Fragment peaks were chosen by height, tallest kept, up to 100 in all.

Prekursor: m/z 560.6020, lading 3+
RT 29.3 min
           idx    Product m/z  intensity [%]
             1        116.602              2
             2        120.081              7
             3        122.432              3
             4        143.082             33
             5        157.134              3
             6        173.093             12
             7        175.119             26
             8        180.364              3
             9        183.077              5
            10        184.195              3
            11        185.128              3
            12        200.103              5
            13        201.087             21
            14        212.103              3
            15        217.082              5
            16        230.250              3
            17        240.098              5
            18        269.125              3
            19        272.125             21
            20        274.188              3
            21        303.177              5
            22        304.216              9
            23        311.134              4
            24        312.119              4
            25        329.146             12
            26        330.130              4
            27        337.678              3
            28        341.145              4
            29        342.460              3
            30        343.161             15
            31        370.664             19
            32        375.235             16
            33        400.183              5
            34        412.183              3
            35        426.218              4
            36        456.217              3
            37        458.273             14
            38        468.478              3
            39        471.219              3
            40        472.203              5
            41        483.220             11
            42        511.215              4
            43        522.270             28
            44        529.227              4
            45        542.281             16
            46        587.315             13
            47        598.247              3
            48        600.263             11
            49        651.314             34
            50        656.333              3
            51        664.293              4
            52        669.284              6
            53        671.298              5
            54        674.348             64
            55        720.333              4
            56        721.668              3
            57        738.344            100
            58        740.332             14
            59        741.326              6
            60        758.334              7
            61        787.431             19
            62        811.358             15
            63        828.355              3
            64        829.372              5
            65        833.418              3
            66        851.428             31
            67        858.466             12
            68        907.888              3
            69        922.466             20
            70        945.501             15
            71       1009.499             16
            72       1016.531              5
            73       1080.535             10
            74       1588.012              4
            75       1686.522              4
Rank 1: AAEAEQASALSEM[Oxidation]TVR, near certain
Chemical formula: C67H114N20O28S
Calculated mass: 1678.7832 Da
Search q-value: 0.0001
Protein match: Probable adenylyltransferase/sulfurtransferase MoeZ (moeB, P74344)
Protein positions: 272-287
Order taken from the database: none
Assigned peaks: y1 at 175.119, y2 at 274.188, y3 at 375.235, y4 at 522.270, y5 at 651.314, y6 at 738.344, y7 at 851.428, y7²⁺ at 426.218, y8 at 922.466, y9 at 1009.499, y10 at 1080.535, b2 at 143.082, b3 at 272.125, b4 at 343.161, b5 at 472.203, b6 at 600.263, b7 at 671.298, b8 at 758.334, b9 at 829.372, y4-CH4SO at 458.273, y5-CH4SO at 587.315, y6-CH4SO at 674.348, y6-H2O at 720.333, y7-CH4SO at 787.431, y7-H2O at 833.418, y8-CH4SO at 858.466, y9-CH4SO at 945.501, y10-CH4SO at 1016.531, b9-H2O at 811.358, int. AL-CO at 157.134, int. AE-CO at 173.093, int. AE-H2O at 183.077, int. AL at 185.128, int. QA at 200.103, int. AE at 201.087, int. SE at 217.082, int. AEQ-H2O at 311.134, int. EAE-H2O at 312.119, int. AEQ at 329.146, int. EAE at 330.130, int. AEQA at 400.183

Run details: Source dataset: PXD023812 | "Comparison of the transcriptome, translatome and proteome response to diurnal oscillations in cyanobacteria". Source species: Synechocystis sp. PCC 6803 substr. GT-I. The sample: strain: PCC 6803 substrain GT-I; material: cells; medium: BG-11; setting: turbidostat photobioreactor, artificial day-night light regime, 7% CO2. Digestion protease: trypsin. MS/MS on Q Exactive HF, fragmentation by HCD.